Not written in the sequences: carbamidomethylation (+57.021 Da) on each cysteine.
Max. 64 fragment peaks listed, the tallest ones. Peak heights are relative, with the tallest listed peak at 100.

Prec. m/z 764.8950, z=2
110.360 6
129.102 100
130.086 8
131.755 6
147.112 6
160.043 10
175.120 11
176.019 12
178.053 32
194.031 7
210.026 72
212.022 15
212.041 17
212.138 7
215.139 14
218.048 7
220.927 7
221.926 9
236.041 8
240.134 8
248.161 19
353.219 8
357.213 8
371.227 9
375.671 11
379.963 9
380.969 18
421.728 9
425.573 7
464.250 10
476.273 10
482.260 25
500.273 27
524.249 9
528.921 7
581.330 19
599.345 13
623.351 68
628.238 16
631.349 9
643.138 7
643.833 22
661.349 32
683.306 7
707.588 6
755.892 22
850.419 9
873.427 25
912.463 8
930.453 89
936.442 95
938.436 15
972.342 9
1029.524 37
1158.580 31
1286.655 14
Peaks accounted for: y1-H2O+ (129.102), y1-NH3+ (130.086), y1+ (147.112), a2+ (215.139), y2+ (248.161), b3-H2O+ (353.219), int(KEV) (357.213), b3+ (371.227), y4+ (476.273), b4-H2O+ (482.260), b4+ (500.273), b5-H2O+ (581.330), b5+ (599.345), y12++ (643.833), y6+ (661.349), parent-H2O++ (755.892), b8-H2O+ (850.419), y8+ (873.427), y9+ (930.453), y10+ (1029.524), y11+ (1158.580), y12+ (1286.655)
Leading candidate: EIKEVGPDGQEVTK (prob. 0.99)
Modifications: none
Formula: C65H109N17O25
Theoretical neutral mass: 1527.7781 Da
Precursor mass error: -1.7 ppm
Intensity explained: 50%
Observed mass: 1527.775 Da
Residues the ladder does not order: E1-I2, P7-D8, G9-Q10, E11-V12

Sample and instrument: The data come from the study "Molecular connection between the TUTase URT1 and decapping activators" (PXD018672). Taxonomy: Arabidopsis thaliana. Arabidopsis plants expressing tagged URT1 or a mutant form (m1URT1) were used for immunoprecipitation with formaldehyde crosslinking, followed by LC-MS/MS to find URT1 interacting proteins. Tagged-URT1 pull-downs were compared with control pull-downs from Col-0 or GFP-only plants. Proteins were cut into peptides with trypsin.